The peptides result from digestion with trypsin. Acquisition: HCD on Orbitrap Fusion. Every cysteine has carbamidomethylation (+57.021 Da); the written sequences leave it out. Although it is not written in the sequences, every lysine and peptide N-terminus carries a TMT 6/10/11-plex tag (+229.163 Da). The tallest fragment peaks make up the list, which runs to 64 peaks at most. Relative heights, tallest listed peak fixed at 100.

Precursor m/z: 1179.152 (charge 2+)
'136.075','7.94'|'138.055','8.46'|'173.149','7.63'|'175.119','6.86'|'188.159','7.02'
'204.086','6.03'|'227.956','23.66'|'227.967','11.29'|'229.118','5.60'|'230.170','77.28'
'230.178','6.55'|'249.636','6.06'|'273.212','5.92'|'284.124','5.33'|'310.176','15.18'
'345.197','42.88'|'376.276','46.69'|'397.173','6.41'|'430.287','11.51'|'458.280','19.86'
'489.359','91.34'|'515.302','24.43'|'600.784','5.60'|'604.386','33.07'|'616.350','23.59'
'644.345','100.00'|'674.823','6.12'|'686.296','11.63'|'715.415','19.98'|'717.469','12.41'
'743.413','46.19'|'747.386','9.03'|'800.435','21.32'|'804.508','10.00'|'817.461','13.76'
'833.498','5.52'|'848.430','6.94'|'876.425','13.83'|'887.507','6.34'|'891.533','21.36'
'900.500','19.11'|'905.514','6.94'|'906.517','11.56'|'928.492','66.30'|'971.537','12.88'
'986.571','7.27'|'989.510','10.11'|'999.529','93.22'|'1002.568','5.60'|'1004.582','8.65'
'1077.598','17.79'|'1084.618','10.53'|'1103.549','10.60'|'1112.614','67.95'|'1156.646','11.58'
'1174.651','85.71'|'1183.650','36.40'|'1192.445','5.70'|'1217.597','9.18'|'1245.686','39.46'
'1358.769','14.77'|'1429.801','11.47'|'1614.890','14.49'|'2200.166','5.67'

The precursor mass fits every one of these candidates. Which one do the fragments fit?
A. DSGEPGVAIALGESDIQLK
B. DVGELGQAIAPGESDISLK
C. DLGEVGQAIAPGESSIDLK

C = DLGEVGQAIAPGESSIDLK. b and y ions matched: 4 for A, 18 for B and 22 for C.

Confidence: 99%
Fragment matches: 376.276 y1 | 489.359 y2 | 604.386 y3 | 717.469 y4 | 804.508 y5 | 891.533 y6 | 1077.598 y8 | 1174.651 y9 | 1245.686 y10 | 1358.769 y11 | 1429.801 y12 | 1614.890 y14 | 345.197 b1 | 458.280 b2 | 515.302 b3 | 644.345 b4 | 743.413 b5 | 800.435 b6 | 928.492 b7 | 999.529 b8 | 1112.614 b9 | 1183.650 b10 | 1002.568 y7-18 | 1156.646 y9-18 | 430.287 a2 | 616.350 a4 | 715.415 a5 | 900.500 a7 | 971.537 a8 | 1084.618 a9 | 229.118 internal EV | 284.124 internal PGE | 230.170 tag ion